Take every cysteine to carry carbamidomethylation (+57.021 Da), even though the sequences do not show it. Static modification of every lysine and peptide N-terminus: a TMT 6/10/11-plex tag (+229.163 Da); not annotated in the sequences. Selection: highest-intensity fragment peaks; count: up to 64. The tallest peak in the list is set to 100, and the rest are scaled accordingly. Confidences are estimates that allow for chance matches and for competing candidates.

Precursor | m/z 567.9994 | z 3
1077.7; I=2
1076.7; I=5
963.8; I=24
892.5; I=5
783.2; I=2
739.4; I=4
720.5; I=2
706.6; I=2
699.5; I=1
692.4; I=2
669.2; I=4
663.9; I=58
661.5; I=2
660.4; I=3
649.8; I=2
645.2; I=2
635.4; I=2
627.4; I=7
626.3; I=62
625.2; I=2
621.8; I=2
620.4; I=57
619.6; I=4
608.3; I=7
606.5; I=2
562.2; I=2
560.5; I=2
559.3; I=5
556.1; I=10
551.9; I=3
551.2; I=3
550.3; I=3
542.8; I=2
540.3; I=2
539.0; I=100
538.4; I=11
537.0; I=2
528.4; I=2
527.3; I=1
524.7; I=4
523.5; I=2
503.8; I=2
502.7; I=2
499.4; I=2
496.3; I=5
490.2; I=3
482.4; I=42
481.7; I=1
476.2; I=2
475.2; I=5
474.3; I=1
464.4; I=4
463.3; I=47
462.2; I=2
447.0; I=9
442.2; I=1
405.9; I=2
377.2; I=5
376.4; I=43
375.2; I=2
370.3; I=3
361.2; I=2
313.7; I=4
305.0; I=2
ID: LVSYAEAIYSK
Probability correct: 0.99
Close rivals: none found
Formula: C74[13C]8H130N14[15N]2O22; Calculated monoisotopic mass: 1700.9755 Da; Share of listed intensity explained: 76%; Neutral mass: 1700.976 Da
Fragment ions: 376.4 -> y1 | 463.3 -> y2 | 626.3 -> y3 | 313.7 -> y3 2+ | 739.4 -> y4 | 370.3 -> y4 2+ | 892.5 -> b6 | 447.0 -> b6 2+ | 482.4 -> b7 2+ | 1076.7 -> b8 | 539.0 -> b8 2+ | 620.4 -> b9 2+ | 663.9 -> b10 2+ | 377.2 -> y1 iso1 | 464.4 -> y2 iso1 | 627.4 -> y3 iso1 | 1077.7 -> b8 iso1

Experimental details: Sample from Paratrimastix pyriformis. The sample: material: cells; tmt channels: differential centrifugation subcellular fractions (LOPIT). Proteolysis was carried out with trypsin. The mass spectrometer used was Orbitrap Fusion, with CID as the fragmentation method. Fragment m/z values are accurate only to about 0.5.